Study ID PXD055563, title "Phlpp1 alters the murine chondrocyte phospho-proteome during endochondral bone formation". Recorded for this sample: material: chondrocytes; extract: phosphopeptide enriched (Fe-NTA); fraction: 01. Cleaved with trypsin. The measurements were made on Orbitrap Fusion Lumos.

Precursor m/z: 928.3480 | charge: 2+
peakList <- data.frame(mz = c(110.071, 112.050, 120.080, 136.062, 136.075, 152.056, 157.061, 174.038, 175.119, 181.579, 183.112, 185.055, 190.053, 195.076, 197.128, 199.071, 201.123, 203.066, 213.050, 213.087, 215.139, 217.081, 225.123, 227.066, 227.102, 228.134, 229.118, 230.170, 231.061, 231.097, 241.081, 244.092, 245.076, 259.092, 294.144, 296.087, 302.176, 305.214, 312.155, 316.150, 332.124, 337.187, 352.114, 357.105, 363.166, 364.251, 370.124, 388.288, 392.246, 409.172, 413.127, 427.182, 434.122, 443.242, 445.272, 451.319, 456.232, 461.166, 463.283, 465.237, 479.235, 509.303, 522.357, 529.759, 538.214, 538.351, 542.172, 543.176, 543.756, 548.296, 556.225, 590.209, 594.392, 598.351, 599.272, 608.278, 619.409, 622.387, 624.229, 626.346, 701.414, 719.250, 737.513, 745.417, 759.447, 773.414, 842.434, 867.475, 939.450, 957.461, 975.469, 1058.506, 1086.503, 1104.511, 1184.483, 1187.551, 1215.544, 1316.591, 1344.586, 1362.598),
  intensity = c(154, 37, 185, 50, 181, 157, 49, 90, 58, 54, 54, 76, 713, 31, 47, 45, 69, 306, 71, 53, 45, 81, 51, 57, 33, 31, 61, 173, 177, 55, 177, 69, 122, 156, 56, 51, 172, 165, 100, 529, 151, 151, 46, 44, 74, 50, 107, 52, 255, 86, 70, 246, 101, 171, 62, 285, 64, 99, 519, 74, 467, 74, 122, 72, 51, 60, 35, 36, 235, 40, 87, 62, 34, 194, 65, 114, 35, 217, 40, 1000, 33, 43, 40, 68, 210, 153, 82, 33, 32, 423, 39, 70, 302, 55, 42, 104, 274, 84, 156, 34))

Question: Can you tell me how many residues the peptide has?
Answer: 12 residues.

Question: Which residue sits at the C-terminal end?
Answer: D, aspartate.

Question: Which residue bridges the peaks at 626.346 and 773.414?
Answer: Difference 147.068, in line with phenylalanine (F) (residue mass 147.068).

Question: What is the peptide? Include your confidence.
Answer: [TMTpro]-SAYFS[Phospho]DEEELS[Phospho]D
Match confidence: high, 99%
Runners-up: none close

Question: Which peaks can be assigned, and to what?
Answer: F immonium = 120.080, Y immonium = 136.075, y2-H3PO4 = 203.066, tag ion = 305.214, y3-H3PO4 = 316.150, a1 = 364.251, b1 = 392.246, b2-H2O = 445.272, b2 = 463.283, a3 = 598.351, b3 = 626.346, a4 = 745.417, b4 = 773.414, b5-H3PO4 = 842.434, b6-H3PO4 = 957.461, b7-H3PO4 = 1086.503, b7 = 1184.483, b8-H3PO4 = 1215.544, b9-H3PO4 = 1344.586

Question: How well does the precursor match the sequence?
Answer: The m/z should be 928.3478 in theory, so the error is +0.2 ppm.

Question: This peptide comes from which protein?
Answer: Zinc finger CCHC-type and RNA-binding motif-containing protein 1 (Zcrb1, Q9CZ96), residues 206 to 217.

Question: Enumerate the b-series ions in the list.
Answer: b1, b2, b3, b4 and b7.